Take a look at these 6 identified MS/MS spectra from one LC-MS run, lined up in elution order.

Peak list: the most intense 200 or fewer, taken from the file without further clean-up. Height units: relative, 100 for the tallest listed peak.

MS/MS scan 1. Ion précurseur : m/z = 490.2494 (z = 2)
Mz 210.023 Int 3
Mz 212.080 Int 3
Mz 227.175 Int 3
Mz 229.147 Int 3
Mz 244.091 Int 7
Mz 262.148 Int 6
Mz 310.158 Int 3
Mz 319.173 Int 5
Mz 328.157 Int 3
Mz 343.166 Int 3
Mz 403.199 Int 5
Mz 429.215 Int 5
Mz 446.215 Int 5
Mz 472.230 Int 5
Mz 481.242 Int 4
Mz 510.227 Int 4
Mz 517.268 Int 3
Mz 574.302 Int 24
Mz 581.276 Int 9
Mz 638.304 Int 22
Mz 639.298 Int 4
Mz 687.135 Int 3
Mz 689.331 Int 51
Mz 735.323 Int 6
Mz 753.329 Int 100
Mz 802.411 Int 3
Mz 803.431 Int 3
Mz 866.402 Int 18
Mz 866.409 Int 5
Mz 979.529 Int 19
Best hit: IIDGATM(+15.99)SR (prob. 0.99)
Explained peaks:
753.329: y7
638.304: y6
866.402: y8
581.276: y5
244.091: int(DGA)
735.323: y7-H2O
262.148: y2
481.242: prec-H2O 2+
510.227: y4
227.175: b2

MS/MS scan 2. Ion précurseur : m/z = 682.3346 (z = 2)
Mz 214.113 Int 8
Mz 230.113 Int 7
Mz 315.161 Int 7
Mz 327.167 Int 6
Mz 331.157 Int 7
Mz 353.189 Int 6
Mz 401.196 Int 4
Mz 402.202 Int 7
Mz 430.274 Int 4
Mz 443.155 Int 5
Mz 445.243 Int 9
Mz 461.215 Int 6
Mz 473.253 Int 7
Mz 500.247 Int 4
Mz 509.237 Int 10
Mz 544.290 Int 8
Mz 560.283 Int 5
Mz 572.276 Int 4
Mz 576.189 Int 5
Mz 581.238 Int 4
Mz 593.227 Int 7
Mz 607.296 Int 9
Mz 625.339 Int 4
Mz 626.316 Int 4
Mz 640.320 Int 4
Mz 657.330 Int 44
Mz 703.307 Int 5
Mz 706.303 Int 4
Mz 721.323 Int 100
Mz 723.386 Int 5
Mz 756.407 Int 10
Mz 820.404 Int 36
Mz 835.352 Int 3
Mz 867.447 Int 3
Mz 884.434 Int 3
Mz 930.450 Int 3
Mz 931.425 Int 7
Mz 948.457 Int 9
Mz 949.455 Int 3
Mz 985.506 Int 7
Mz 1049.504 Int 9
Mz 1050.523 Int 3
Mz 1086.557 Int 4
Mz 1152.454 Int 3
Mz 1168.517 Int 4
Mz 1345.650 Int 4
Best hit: AAATTQVPDTM(+15.99)NK (prob. 0.90)
Explained peaks:
721.323: y6
820.404: y7
509.237: y4
445.243: y4-CH4SO
948.457: y8
1049.504: y9
402.202: int(ATTQ)
985.506: y9-CH4SO
315.161: b4
931.425: y8-NH3
703.307: y6-H2O
626.316: b7-NH3
625.339: b7-H2O
1086.557: y10-CH4SO
949.455: y8 M+1
930.450: y8-H2O

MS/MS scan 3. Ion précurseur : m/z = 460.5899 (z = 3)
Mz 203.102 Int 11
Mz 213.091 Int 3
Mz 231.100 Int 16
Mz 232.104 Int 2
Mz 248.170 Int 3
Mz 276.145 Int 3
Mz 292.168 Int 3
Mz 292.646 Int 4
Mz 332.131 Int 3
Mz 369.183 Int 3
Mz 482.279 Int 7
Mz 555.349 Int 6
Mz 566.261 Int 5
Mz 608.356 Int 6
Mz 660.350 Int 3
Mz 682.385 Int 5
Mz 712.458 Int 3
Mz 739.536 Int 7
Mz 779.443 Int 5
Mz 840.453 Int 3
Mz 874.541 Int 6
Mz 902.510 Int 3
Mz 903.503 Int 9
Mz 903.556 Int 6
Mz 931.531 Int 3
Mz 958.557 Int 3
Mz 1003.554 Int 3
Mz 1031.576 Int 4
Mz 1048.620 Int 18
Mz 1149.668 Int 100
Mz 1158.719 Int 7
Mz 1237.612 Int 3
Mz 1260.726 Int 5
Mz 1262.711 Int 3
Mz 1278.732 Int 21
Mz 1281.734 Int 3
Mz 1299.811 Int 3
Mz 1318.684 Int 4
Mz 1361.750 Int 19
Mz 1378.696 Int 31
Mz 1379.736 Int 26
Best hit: TETIRPASIYTK (prob. 0.90)
Explained peaks:
1149.668: y10
1278.732: y11
1048.620: y9
231.100: b2
203.102: a2
1260.726: y11-H2O
682.385: y6
779.443: y7
1031.576: y9-NH3
213.091: b2-H2O
292.168: b5-H2O 2+
232.104: b2 M+1

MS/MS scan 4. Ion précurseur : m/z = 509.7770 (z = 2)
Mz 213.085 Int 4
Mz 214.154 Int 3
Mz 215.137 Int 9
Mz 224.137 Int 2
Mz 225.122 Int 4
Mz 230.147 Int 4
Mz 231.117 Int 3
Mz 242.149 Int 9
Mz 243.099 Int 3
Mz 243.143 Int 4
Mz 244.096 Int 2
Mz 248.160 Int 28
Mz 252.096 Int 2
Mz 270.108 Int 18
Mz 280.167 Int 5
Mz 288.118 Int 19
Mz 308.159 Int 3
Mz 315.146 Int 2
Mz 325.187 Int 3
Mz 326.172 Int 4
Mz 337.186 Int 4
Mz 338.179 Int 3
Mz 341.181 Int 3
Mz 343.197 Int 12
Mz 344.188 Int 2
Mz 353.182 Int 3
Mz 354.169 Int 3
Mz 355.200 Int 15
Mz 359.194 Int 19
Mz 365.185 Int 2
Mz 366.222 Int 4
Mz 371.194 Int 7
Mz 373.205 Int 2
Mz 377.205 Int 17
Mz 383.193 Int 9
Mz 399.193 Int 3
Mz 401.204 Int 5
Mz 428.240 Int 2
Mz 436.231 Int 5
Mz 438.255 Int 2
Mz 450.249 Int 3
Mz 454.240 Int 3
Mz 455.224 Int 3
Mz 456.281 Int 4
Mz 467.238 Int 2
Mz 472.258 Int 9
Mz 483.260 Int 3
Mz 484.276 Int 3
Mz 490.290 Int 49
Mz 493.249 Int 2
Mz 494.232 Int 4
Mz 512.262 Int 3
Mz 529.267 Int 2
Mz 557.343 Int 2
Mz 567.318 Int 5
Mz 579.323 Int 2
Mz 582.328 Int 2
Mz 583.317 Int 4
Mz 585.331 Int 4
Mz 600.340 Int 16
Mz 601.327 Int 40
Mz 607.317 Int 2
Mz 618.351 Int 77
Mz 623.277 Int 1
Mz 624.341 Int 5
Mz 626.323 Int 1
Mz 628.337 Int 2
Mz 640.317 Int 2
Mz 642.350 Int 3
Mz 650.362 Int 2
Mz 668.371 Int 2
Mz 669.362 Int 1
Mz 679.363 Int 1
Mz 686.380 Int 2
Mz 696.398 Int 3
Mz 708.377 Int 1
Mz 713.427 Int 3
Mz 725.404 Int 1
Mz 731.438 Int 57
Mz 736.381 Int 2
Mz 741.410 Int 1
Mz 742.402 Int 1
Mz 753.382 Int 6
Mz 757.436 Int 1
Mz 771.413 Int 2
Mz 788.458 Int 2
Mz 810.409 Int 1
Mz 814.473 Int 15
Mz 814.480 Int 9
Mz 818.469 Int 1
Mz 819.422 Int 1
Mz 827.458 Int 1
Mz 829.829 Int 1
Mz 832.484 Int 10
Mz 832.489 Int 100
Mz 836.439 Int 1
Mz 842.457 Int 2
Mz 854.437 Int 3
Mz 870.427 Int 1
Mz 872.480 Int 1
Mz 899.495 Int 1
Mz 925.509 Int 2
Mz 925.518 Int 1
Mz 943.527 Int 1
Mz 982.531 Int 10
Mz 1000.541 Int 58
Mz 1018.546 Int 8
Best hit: GETLQLETK (prob. 0.99)
Explained peaks:
618.351: y5
731.438: y6
490.290: y4
601.327: y5-NH3
248.160: y2
359.194: y3-H2O
288.118: b3
270.108: b3-H2O
377.205: y3
600.340: y5-H2O
814.473: y7-H2O
343.197: int(TLQ)
832.484: y7
383.193: b4-H2O
472.258: y8-H2O 2+
1018.546: prec
371.194: int(QLE)
753.382: b7-H2O
401.204: b4
624.341: b6-H2O
366.222: y6 2+
456.281: int(TLQL)
230.147: y2-H2O
713.427: y6-H2O
353.182: int(QLE-H2O)
325.187: int(TLQ-H2O)
642.350: b6
854.437: b8-H2O
529.267: b5
943.527: y8-H2O

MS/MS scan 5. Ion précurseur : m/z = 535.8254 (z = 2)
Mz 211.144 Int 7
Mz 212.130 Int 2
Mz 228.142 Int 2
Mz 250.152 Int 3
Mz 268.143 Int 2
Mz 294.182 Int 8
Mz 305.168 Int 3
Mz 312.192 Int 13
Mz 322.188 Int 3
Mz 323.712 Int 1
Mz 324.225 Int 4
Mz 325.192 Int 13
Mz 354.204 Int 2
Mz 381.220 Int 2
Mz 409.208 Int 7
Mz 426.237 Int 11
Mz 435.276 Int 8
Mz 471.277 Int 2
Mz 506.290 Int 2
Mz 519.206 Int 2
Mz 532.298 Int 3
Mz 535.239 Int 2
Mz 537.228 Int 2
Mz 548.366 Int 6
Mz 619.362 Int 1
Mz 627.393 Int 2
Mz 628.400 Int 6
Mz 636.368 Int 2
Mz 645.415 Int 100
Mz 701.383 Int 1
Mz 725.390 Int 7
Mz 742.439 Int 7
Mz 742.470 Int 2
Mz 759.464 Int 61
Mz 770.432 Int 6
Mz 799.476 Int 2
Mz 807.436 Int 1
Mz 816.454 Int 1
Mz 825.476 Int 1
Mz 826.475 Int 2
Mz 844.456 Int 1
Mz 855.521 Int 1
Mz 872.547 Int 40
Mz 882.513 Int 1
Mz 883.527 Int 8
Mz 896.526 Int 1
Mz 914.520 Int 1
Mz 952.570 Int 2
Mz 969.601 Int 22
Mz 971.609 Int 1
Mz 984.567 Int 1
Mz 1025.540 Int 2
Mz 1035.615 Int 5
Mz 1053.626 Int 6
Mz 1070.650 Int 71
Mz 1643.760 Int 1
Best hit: TPLNPILFR (prob. 0.99)
Explained peaks:
645.415: y5
1070.650: prec
759.464: y6
872.547: y7
969.601: y8
312.192: b3
325.192: int(PLN)
426.237: b4
435.276: y3
294.182: b3-H2O
409.208: b4-NH3
742.439: y6-NH3
548.366: y4
628.400: y5-NH3
305.168: y2-NH3
322.188: y2
952.570: y8-NH3
636.368: b6
619.362: b6-NH3
855.521: y7-NH3
896.526: b8

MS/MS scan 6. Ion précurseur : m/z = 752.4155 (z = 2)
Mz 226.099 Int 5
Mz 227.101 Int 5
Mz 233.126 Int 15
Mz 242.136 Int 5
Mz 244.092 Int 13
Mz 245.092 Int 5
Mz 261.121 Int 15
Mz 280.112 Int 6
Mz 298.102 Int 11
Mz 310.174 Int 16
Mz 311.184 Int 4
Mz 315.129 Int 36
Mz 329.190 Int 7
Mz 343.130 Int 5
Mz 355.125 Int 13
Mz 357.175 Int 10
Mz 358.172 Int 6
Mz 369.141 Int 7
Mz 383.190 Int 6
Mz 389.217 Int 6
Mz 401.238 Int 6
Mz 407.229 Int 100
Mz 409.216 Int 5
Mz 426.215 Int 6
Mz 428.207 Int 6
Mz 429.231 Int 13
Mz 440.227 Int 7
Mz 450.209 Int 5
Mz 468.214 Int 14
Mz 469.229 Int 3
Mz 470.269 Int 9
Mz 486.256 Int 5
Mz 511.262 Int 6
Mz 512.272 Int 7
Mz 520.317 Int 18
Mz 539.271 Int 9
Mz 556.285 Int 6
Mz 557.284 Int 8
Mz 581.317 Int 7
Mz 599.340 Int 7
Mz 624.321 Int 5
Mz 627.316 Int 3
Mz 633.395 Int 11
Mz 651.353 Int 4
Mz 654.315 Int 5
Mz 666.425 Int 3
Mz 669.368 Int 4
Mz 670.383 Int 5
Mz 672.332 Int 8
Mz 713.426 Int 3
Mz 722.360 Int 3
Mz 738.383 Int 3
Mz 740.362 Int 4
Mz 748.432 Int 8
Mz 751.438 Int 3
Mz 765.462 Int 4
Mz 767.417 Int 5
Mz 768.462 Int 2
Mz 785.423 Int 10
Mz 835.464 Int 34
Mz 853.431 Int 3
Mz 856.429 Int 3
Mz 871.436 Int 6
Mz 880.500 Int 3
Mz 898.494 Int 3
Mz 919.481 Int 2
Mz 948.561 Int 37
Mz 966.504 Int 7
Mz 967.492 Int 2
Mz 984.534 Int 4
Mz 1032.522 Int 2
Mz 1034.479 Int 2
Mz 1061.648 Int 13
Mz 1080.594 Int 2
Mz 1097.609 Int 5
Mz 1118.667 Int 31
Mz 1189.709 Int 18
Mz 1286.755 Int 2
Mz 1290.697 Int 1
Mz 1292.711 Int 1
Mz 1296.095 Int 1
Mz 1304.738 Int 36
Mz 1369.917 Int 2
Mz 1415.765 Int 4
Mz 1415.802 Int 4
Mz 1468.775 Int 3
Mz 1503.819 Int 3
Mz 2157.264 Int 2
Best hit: AQDAGLLSDIIPYK (prob. 0.99)
Explained peaks:
407.229: y3
948.561: y8
1304.738: y12
315.129: b3
835.464: y7
1118.667: y10
1189.709: y11
520.317: y4
310.174: y2
1061.648: y9
298.102: b3-NH3
633.395: y5
748.432: y6
369.141: b4-NH3
966.504: b10-H2O
556.285: b6
871.436: b9
1097.609: b11
651.353: b7-H2O
669.368: b7
1415.765: y13-NH3
1503.819: prec
738.383: b8-H2O
967.492: b10-NH3

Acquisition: Sample organism: Xenopus laevis. The study asks which chromatin-bound and nuclear proteins interact with Polo-like kinase 1 during unperturbed DNA replication in Xenopus egg extracts. Sperm nuclei replicated in extract for 15 or 60 minutes were cross-linked, their chromatin was sheared, and it was immunoprecipitated with anti-Plk1 or pre-immune control serum before shotgun proteomics. Recorded for this sample: material: chromatin immunoprecipitate from sperm nuclei replicated in egg extract; extract: formaldehyde cross-linked chromatin immunoprecipitation, in-gel tryptic digest. Protease used: trypsin. Instrument of acquisition: TripleTOF 4600.